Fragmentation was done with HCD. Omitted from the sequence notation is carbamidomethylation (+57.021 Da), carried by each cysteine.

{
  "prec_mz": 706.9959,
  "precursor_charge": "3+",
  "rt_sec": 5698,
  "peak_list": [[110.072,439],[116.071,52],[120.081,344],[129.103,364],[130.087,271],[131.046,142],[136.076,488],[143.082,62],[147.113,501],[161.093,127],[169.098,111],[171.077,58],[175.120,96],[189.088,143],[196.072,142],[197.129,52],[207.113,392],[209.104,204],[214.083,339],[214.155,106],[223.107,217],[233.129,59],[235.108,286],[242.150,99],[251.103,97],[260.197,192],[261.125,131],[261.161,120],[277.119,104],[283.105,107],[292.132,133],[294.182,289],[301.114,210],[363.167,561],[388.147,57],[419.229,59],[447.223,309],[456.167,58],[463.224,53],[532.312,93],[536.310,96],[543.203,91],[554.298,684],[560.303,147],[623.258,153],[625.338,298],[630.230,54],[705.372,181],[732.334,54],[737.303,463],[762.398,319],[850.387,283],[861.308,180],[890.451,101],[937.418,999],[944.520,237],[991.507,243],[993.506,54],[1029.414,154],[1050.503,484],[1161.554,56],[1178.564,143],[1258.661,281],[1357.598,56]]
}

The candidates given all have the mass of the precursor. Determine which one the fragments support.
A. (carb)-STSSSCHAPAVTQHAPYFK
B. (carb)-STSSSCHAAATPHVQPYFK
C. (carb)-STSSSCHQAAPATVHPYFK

A: (carb)-STSSSCHAPAVTQHAPYFK.

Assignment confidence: 0.99
Peak labels: 110.07 -> imm(H); 120.08 -> imm(F); 129.10 -> y1-H2O+; 130.09 -> y1-NH3+; 131.05 -> b1+; 136.08 -> imm(Y); 147.11 -> y1+; 161.09 -> int(TS-CO); 169.10 -> int(AP); 171.08 -> int(TS-H2O); 189.09 -> int(TS); 209.10 -> int(HA); 214.08 -> b2-H2O+; 233.13 -> int(PY-CO); 261.13 -> int(PY); 294.18 -> y2+; 301.11 -> b3-H2O+; 388.15 -> b4-H2O+; 456.17 -> int(SCHA); 554.30 -> y4+; 625.34 -> y5+; 762.40 -> y6+; 861.31 -> b8+; 890.45 -> y7+; 991.51 -> y8+; 1029.41 -> b10+; 1258.66 -> y11+; 1357.60 -> b13+
Likely co-fragmented peptide: AYQLSLNCNSSR [z=2] - 175.12 -> y1+; 235.11 -> b2+; 363.17 -> b3+; 463.22 -> y4+; 623.26 -> y5+; 737.30 -> y6+; 850.39 -> y7+; 937.42 -> y8+; 1050.50 -> y9+; 1178.56 -> y10+